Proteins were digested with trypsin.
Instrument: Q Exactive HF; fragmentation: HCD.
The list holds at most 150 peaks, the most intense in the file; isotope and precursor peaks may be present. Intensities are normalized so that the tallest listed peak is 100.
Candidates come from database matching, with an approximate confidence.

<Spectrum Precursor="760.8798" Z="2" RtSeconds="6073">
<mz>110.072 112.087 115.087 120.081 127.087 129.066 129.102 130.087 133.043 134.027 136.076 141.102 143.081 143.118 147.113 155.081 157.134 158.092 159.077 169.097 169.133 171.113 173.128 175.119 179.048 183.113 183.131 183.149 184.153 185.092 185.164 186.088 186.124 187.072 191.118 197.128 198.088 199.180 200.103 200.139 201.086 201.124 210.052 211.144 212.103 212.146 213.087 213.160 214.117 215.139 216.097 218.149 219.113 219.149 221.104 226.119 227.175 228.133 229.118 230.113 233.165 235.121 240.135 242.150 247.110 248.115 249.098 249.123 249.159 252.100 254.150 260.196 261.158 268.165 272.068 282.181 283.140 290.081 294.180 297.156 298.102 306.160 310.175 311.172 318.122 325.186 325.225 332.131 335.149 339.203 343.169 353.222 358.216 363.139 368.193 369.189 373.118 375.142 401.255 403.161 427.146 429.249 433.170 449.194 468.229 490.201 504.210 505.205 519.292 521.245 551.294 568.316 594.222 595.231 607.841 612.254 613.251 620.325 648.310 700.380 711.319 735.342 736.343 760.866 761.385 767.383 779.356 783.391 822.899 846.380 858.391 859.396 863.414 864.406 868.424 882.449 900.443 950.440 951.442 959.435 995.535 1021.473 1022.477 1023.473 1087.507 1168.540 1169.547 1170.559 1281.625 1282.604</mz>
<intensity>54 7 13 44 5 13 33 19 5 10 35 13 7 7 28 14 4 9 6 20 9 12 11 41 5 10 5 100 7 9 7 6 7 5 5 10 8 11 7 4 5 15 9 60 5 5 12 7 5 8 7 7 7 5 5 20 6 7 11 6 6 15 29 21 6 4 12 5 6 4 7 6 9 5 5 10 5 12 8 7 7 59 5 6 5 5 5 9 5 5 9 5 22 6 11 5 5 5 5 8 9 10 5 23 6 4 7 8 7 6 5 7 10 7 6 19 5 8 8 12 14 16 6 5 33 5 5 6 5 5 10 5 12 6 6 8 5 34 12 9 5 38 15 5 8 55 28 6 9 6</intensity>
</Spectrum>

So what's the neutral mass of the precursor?
The m/z less the proton mass (1.00728), all multiplied by 2, is 1519.745 Da.

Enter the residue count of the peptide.
Peptide length = 14 residues.

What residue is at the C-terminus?
R (arginine).

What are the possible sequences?
1. AAPIFASQSNLDMR 0.99

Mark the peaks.
mz,ion
306.16,y(2)
1168.54,y(10)
120.08,immonium F
175.12,y(1)
1021.47,y(9)
950.44,y(8)
240.14,b(3)
1169.55,y(10) iso1
735.34,y(6)
1022.48,y(9) iso1
115.09,a(2)
951.44,y(8) iso1
863.41,y(7)
429.25,int APIF
282.18,int API
1281.63,y(11)
158.09,y(1)-NH3
648.31,y(5)
112.09,immonium R-NH3
143.08,b(2)
736.34,y(6) iso1
1170.56,y(10) iso2
846.38,y(7)-NH3
353.22,b(4)
1023.47,y(9) iso2
325.23,a(4)

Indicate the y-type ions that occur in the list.
y1, y2, y5, y6, y7, y8, y9, y10 and y11.

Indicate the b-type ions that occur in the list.
b2, b3 and b4.

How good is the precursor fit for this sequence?
m/z calculated: 760.8799. Resulting error: -0.2 ppm.